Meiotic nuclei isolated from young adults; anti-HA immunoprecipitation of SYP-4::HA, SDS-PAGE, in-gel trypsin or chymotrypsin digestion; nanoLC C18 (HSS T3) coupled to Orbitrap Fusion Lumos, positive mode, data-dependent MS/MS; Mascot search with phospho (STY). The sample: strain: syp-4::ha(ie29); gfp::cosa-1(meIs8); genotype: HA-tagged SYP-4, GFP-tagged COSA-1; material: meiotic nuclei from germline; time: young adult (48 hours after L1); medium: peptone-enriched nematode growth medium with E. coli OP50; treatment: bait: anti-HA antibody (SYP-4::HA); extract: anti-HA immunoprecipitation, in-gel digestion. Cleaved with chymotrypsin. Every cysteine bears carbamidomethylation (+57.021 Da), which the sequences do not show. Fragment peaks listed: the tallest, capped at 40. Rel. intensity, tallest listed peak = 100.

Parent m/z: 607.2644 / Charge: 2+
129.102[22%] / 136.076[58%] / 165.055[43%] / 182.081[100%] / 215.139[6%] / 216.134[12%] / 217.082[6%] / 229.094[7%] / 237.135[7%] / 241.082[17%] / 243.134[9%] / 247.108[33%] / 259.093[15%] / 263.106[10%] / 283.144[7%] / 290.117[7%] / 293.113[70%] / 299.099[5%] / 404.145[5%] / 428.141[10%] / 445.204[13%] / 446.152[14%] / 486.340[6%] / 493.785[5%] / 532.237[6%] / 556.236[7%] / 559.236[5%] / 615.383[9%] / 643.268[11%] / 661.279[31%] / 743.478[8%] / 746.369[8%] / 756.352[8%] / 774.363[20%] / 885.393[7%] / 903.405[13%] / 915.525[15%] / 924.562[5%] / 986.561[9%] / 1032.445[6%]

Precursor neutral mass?
Mass (neutral) 1212.514 Da, computed as (m/z − 1.00728) × 2.

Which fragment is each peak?
immonium Y 136.076 | y1 182.081 | int EI-CO 215.139 | b2 216.134 | int SE 217.082 | int EE-H2O 241.082 | int EI 243.134 | int EE 259.093 | y2-H2O 293.113 | b4 445.204 | int NDSE 446.152 | b5 532.237 | b6-H2O 643.268 | b6 661.279 | a7 746.369 | b7-H2O 756.352 | b7 774.363 | b8-H2O 885.393 | b8 903.405 | b9 1032.445

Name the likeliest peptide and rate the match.
#1 SKNDSEIEEY (confident, 99%)

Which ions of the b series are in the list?
b2, b4, b5, b6, b7, b8 and b9.

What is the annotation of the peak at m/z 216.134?
m/z 216.134 is identified as b2, representing the first 2 residues (SK), charge 1+.

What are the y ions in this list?
y1.

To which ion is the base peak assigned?
The ion y1 accounts for m/z 182.081: the last residue (Y), charge 1+.